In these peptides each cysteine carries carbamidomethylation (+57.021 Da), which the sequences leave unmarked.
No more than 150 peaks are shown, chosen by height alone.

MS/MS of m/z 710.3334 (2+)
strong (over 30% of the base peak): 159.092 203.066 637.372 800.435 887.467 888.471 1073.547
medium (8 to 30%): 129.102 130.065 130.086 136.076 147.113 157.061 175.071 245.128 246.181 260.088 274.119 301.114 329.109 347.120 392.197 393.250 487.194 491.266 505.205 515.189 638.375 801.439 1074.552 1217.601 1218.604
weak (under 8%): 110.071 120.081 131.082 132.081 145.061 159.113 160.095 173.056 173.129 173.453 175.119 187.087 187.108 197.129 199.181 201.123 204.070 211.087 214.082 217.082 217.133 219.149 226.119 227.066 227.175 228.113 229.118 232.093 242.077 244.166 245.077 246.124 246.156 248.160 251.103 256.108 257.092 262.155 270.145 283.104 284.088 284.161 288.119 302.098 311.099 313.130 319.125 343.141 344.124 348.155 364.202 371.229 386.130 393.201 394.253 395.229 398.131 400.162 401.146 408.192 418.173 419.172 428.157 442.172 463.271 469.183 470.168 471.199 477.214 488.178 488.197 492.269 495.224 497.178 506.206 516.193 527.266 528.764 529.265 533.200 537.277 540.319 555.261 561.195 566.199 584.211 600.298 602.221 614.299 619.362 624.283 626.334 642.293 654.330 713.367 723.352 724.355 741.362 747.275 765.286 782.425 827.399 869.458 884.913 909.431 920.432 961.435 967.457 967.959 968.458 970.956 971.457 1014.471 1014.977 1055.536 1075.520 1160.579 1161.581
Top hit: SDGSWSYPFFVK - firm, 99%
Modified residues: none
Elemental formula: C69H90N14O19
Theoretical neutral mass: 1418.6507 Da
Mass error: +1.1 ppm
Backbone bonds with an ion: 10 of 11
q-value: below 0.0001
Protein's organism: Sulfurospirillum multivorans
Observed mass: 1418.652 Da
Order not shown by the fragments: S1-D2
Assigned peaks: 147.11 -> y1 +K, 246.18 -> y2 +V, 393.25 -> y3 +F, 540.32 -> y4 +F, 637.37 -> y5 +P, 800.44 -> y6 +Y, 887.47 -> y7 +S, 1073.55 -> y8 +W, 537.28 -> y8^2+, 1160.58 -> y9 +S, 1217.60 -> y10 +G, 203.07 -> b2 +SD, 260.09 -> b3 +G, 347.12 -> b4 +S, 533.20 -> b5 +W, 129.10 -> y1-H2O, 130.09 -> y1-NH3, 869.46 -> y7-H2O, 1055.54 -> y8-H2O, 528.76 -> y8-NH3^2+, 600.30 -> y10-H2O^2+, 242.08 -> b3-H2O, 329.11 -> b4-H2O, 515.19 -> b5-H2O, 602.22 -> b6-H2O, 765.29 -> b7-H2O, 175.07 -> a2, 232.09 -> a3, 319.13 -> a4, 505.21 -> a5, 145.06 -> GS internal, 173.06 -> DG internal, 217.13 -> PF-CO internal, 245.13 -> PF internal, 246.12 -> SW-CO internal, 251.10 -> SY internal, 256.11 -> SW-H2O internal, 274.12 -> SW internal, 348.16 -> SYP internal, 392.20 -> PFF internal, 408.19 -> YPF internal, 418.17 -> GSWS internal, 491.27 -> PFFV internal, 495.22 -> SYPF internal, 555.26 -> YPFF internal, 120.08 -> immonium F, 136.08 -> immonium Y, 159.09 -> immonium W, 160.10 -> immonium W isotope, 204.07 -> b2 isotope, 393.20 -> PFF internal isotope, 394.25 -> y3 isotope, 492.27 -> PFFV internal isotope, 506.21 -> a5 isotope, 516.19 -> b5-H2O isotope, 529.27 -> y8-NH3^2+ isotope, 638.38 -> y5 isotope, 801.44 -> y6 isotope, 888.47 -> y7 isotope, 1074.55 -> y8 isotope, 1161.58 -> y9 isotope, 1218.60 -> y10 isotope

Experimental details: The study's record names Sulfurospirillum multivorans and Sulfurospirillum cavolei NBRC 109482. Sample details: material: cells; extract: crude extract, short SDS gel cleanup. Protease: trypsin. Precursors were fragmented using HCD; instrument: Orbitrap Fusion.